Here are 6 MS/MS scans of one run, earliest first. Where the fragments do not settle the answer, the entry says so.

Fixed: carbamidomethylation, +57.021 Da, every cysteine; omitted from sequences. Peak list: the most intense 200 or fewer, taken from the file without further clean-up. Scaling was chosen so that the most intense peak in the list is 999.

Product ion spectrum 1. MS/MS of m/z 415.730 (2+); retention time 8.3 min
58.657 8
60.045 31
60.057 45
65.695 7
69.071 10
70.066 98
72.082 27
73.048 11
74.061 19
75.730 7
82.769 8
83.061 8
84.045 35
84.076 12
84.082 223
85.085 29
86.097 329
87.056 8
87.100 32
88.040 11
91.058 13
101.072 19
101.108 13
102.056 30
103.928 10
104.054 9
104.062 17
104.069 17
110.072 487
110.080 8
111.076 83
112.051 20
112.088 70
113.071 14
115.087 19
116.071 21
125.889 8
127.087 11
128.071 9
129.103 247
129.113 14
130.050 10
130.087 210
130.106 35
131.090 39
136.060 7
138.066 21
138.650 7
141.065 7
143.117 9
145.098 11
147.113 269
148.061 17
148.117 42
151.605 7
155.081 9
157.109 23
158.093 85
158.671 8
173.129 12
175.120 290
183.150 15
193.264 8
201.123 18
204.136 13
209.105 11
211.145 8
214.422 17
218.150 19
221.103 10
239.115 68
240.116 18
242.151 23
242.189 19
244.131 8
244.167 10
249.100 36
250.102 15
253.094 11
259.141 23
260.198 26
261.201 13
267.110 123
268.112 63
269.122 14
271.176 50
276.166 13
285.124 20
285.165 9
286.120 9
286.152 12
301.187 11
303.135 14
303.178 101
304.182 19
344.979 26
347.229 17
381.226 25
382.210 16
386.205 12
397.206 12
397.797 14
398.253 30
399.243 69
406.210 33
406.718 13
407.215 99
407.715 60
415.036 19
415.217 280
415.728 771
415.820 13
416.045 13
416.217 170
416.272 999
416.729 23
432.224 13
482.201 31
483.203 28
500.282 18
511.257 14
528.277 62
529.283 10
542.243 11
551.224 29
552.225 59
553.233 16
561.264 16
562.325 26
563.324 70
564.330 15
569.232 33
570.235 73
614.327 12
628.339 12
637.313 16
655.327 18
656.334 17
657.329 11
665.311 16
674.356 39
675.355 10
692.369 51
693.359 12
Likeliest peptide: RIEQ[+0.9840]AGR (prob. 0.45); or RLEQ[+0.9840]AGR (prob. 0.45)
Peak identities under the best match: 175.120 y1 | 303.178 y3 | 432.224 y4 | 561.264 y5 | 674.356 y6 | 399.243 b3 | 528.277 b4 | 157.109 y1-H2O | 158.093 y1-NH3 | 286.152 y3-NH3 | 657.329 y6-NH3 | 381.226 b3-H2O | 382.210 b3-NH3 | 511.257 b4-NH3 | 129.113 a1 | 500.282 a4 | 406.718 parent-H2O²⁺ | 407.215 parent-NH3²⁺ | 415.728 parent²⁺ | 84.045 imm E-H2O | 86.097 imm L/I | 102.056 imm E | 112.088 imm R-NH3 | 87.100 imm L/I iso1 | 304.182 y3 iso1 | 407.715 parent-NH3²⁺ iso1 | 529.283 b4 iso1 | 675.355 y6 iso1

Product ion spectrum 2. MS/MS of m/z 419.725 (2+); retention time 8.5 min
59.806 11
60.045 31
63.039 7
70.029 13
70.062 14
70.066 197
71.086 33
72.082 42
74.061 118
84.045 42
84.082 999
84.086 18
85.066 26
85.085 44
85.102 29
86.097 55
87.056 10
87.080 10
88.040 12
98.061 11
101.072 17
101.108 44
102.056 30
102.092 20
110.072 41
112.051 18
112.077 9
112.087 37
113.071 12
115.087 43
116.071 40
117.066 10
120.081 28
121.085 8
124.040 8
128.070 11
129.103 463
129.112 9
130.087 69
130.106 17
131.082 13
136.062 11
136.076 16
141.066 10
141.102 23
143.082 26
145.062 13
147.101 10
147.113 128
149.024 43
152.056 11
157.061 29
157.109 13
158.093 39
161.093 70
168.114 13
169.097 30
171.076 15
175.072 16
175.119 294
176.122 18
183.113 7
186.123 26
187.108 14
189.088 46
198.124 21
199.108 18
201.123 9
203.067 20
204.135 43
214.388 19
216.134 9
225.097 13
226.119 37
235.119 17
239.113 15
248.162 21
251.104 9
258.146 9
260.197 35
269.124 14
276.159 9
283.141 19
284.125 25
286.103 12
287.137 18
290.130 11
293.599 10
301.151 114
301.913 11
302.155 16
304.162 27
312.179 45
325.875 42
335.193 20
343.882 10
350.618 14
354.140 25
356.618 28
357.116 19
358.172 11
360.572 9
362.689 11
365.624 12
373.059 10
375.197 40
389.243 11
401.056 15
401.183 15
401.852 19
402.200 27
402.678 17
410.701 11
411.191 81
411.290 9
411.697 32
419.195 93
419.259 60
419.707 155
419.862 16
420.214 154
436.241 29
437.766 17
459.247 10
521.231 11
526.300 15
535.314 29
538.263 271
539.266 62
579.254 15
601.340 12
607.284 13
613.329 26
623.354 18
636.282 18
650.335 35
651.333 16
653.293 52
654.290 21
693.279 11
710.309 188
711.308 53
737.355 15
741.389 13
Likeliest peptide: PQSHELK (prob. 0.50)
Peak identities: 147.113 y1 | 260.197 y2 | 389.243 y3 | 526.300 y4 | 613.329 y5 | 741.389 y6 | 226.119 b2 | 579.254 b5 | 290.130 b5²⁺ | 129.103 y1-H2O | 130.087 y1-NH3 | 362.689 y6-NH3²⁺ | 198.124 a2 | 60.045 imm S | 70.066 imm P | 84.045 imm E-H2O | 84.082 imm K-NH3 | 86.097 imm L/I | 101.072 imm Q | 101.108 imm K | 102.056 imm E | 110.072 imm H | 85.085 imm K-NH3 iso1 | 130.106 y1-H2O iso1

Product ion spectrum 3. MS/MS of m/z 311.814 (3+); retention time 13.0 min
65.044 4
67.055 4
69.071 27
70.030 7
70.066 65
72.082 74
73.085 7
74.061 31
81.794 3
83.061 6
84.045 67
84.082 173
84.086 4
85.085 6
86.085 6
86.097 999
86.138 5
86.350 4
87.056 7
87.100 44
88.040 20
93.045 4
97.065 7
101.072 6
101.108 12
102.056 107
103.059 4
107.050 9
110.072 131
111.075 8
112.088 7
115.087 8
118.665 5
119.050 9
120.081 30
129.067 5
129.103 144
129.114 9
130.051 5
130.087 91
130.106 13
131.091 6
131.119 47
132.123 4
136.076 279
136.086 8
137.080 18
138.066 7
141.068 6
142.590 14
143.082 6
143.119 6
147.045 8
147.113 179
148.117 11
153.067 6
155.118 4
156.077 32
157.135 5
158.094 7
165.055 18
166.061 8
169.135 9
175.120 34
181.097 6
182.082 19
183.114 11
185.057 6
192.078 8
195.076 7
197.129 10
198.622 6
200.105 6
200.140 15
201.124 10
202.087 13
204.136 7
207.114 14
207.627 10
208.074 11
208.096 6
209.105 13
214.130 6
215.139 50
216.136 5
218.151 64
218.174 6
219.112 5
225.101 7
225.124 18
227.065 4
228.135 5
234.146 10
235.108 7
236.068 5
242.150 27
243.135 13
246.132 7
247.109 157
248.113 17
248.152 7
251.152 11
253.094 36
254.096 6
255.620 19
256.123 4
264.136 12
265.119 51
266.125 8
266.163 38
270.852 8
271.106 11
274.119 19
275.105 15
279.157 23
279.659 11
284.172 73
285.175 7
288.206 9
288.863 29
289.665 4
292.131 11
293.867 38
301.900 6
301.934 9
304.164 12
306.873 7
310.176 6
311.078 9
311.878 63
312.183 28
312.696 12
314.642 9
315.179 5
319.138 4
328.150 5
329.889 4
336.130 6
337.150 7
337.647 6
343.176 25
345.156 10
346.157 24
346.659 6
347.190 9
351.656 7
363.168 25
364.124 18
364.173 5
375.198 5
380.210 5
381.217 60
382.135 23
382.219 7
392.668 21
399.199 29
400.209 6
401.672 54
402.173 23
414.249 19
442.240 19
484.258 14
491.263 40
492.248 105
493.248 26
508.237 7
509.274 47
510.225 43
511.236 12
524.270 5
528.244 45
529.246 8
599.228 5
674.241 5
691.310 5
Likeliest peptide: LEYEDHK (prob. 0.95)
Modified residues: none
Formula: C41H60N10O15
Share of listed intensity explained: 58%
Peak identities: 147.113 y1 | 74.061 y1²⁺ | 284.172 y2 | 142.590 y2²⁺ | 399.199 y3 | 200.105 y3²⁺ | 528.244 y4 | 691.310 y5 | 346.157 y5²⁺ | 243.135 b2 | 129.103 y1-H2O | 130.087 y1-NH3 | 266.163 y2-H2O | 255.620 y4-H2O²⁺ | 337.150 y5-H2O²⁺ | 337.647 y5-NH3²⁺ | 401.672 y6-H2O²⁺ | 225.124 b2-H2O | 215.139 a2 | 225.101 DH-CO internal | 253.094 DH internal | 364.124 EDH-H2O internal | 382.135 EDH internal | 84.045 imm E-H2O | 84.082 imm K-NH3 | 86.097 imm L/I | 88.040 imm D | 101.108 imm K | 102.056 imm E | 110.072 imm H | 136.076 imm Y | 85.085 imm K-NH3 iso1 | 103.059 imm E iso1 | 111.075 imm H iso1 | 131.091 y1-NH3 iso1 | 137.080 imm Y iso1 | 148.117 y1 iso1 | 254.096 DH internal iso1 | 256.123 y4-H2O²⁺ iso1 | 285.175 y2 iso1 | 346.659 y5²⁺ iso1 | 402.173 y6-H2O²⁺ iso1 | 529.246 y4 iso1

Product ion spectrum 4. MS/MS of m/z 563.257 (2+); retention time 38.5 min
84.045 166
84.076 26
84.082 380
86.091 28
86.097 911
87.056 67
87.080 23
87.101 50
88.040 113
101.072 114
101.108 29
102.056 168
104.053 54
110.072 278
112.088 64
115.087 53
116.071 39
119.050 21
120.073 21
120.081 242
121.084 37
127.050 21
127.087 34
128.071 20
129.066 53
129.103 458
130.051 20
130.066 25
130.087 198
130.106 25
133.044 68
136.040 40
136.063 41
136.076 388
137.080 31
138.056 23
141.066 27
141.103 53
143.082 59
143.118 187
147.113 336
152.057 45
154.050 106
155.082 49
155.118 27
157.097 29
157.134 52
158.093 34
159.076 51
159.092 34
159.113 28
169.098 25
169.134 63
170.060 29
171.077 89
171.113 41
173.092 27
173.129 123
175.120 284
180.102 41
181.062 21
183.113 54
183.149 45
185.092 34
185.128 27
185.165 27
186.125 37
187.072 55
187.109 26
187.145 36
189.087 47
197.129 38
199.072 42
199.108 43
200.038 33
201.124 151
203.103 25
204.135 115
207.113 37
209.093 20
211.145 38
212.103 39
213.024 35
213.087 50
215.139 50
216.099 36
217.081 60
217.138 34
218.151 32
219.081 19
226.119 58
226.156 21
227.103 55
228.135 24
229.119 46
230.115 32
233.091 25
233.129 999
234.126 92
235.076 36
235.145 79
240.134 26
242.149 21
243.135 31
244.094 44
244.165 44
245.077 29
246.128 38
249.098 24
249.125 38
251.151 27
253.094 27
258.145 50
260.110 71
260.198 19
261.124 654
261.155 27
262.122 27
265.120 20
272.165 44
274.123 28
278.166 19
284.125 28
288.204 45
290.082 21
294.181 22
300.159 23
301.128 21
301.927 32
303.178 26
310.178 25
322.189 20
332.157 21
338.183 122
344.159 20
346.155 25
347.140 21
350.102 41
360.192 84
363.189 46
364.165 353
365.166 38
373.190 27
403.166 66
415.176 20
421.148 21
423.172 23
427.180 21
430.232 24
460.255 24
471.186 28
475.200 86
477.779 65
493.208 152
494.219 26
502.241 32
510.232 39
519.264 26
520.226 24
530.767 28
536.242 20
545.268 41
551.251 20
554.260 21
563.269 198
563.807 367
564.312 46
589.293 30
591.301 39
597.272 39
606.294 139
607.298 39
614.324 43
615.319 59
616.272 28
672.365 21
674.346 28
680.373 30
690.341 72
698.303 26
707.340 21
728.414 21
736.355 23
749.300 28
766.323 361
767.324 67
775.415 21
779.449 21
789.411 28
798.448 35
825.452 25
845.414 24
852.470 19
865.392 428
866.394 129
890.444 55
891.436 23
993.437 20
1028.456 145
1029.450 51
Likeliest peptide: PYVCLECGK (prob. 0.99)
Modified residues: only the fixed ones
Formula: C48H76N12O15S2
Share of listed intensity explained: 50%
Peak identities: 147.113 y1 | 204.135 y2 | 364.165 y3 | 493.208 y4 | 606.294 y5 | 766.323 y6 | 865.392 y7 | 1028.456 y8 | 261.124 b2 | 360.192 b3 | 520.226 b4 | 129.103 y1-H2O | 130.087 y1-NH3 | 186.125 y2-H2O | 187.109 y2-NH3 | 346.155 y3-H2O | 347.140 y3-NH3 | 475.200 y4-H2O | 749.300 y6-NH3 | 233.129 a2 | 215.139 LE-CO internal | 243.135 LE internal | 246.128 CL-CO internal | 274.123 CL internal | 290.082 EC internal | 373.190 VCL internal | 403.166 CLE internal | 423.172 YVC internal | 84.045 imm E-H2O | 84.082 imm K-NH3 | 86.097 imm L/I | 101.108 imm K | 102.056 imm E | 133.044 imm C(cam) | 136.076 imm Y | 87.101 imm L/I iso1 | 137.080 imm Y iso1 | 365.166 y3 iso1 | 607.298 y5 iso1 | 767.324 y6 iso1 | 866.394 y7 iso1 | 1029.450 y8 iso1

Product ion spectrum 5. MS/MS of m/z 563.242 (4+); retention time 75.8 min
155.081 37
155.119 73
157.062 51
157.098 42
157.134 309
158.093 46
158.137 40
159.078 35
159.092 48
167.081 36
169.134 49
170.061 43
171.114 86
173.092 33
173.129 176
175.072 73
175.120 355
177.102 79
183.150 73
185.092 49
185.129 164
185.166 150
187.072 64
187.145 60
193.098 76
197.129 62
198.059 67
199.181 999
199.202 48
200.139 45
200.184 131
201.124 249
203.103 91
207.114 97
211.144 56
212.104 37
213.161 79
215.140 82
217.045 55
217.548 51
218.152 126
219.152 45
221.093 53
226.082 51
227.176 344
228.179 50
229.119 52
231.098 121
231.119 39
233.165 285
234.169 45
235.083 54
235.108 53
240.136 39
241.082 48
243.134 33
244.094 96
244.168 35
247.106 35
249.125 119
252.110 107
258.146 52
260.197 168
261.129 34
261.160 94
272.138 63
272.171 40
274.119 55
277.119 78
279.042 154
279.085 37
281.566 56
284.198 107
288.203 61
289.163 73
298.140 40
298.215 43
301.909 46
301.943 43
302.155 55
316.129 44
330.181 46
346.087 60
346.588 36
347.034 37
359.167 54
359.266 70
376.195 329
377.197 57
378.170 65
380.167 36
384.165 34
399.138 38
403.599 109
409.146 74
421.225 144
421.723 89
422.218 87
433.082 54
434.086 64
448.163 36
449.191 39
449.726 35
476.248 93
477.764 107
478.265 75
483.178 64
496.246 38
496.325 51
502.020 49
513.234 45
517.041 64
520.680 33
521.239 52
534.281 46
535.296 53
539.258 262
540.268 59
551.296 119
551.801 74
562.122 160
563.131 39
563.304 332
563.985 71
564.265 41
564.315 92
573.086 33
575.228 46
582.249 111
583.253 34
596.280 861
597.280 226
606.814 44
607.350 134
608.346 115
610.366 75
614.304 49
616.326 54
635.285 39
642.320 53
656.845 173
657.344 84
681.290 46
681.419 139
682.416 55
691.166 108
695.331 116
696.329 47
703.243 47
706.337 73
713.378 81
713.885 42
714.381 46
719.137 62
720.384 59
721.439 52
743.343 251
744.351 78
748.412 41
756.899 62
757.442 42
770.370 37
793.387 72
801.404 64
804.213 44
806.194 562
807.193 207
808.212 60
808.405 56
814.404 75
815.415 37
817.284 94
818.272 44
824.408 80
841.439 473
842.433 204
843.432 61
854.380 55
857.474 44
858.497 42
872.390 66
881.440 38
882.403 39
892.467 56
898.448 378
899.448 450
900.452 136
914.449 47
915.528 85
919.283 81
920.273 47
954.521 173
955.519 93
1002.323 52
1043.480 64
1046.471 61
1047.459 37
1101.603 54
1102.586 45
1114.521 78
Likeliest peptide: unidentified

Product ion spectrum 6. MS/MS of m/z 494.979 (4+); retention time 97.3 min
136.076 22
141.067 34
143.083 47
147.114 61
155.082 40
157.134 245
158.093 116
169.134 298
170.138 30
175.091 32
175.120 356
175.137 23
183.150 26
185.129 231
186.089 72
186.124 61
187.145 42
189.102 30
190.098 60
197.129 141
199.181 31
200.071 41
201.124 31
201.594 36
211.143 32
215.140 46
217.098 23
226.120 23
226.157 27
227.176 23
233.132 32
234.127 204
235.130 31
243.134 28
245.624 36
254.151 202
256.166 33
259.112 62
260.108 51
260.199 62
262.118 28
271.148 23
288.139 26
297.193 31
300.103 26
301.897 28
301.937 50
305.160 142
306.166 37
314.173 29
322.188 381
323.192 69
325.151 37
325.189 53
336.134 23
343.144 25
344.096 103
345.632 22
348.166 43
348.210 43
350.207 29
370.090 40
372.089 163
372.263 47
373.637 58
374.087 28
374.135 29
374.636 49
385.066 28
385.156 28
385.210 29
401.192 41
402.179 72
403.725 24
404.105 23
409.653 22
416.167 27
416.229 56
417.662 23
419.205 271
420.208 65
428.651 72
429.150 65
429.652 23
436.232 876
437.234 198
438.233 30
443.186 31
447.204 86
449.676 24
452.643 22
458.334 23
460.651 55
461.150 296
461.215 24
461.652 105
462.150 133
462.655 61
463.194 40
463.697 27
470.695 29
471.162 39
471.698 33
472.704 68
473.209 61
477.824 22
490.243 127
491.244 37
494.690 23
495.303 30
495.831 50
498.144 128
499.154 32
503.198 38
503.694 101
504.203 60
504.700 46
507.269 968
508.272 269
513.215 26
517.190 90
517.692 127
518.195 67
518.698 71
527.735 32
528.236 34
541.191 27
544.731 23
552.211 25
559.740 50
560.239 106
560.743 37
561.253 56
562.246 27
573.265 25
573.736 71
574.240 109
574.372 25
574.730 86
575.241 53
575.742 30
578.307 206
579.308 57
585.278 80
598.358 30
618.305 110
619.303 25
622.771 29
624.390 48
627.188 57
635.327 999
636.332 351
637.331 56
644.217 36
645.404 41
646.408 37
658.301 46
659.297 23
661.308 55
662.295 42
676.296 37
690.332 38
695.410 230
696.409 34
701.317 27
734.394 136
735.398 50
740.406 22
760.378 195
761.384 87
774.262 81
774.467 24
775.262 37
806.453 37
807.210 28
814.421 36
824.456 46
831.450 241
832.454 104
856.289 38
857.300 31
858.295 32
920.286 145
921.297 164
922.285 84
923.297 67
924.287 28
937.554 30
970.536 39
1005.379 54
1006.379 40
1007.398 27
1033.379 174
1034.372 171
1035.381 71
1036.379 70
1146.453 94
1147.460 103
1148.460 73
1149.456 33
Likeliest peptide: LAMQEFM[+15.9949]ILPVGAANFR, carrying an iron(III) ion in place of three protons (+52.911 Da) at an undetermined site (prob. 0.65); or LAM[+15.9949]QEFMILPVGAANFR + an iron(III) ion in place of three protons (+52.911 Da) (site open) (prob. 0.25)
Peak identities under the best match: 175.120 y1 | 322.188 y2 | 436.232 y3 | 507.269 y4 | 578.307 y5 | 635.327 y6 | 734.394 y7 | 831.450 y8 | 416.229 y8²⁺ | 185.129 b2 | 920.286 b7 | 1033.379 b8 | 1146.453 b9 | 158.093 y1-NH3 | 305.160 y2-NH3 | 419.205 y3-NH3 | 490.243 y4-NH3 | 245.624 y4-NH3²⁺ | 618.305 y6-NH3 | 814.421 y8-NH3 | 856.289 b7-CH4SO | 157.134 a2 | 1005.379 a8 | 143.083 AA internal | 169.134 PV-CO internal | 183.150 LP-CO internal | 186.089 AN internal | 197.129 PV internal | 199.181 IL-CO internal | 211.143 LP internal | 227.176 IL internal | 234.127 NF-CO internal | 254.151 PVG internal | 260.108 MQ internal | 262.118 NF internal | 325.189 PVGA internal | 170.138 PV-CO internal iso1 | 235.130 NF-CO internal iso1 | 306.166 y2-NH3 iso1 | 323.192 y2 iso1 | 420.208 y3-NH3 iso1 | 437.234 y3 iso1 | 438.233 y3 iso2 | 491.244 y4-NH3 iso1 | 508.272 y4 iso1 | 579.308 y5 iso1 | 619.303 y6-NH3 iso1 | 636.332 y6 iso1 | 637.331 y6 iso2 | 735.398 y7 iso1 | 832.454 y8 iso1 | 857.300 b7-CH4SO iso1 | 921.297 b7 iso1 | 1006.379 a8 iso1 | 1147.460 b9 iso1 | 1148.460 b9 iso2 | 1149.456 b9 iso3

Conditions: The sample was prepared from Homo sapiens. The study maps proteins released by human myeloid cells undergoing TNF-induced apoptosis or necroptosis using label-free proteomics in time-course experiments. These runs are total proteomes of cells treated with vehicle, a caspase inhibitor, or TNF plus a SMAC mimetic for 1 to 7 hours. Recorded for this sample: time: 1 h; method: label-free. Peptides were produced with trypsin as the protease. Ion dissociation was performed by HCD.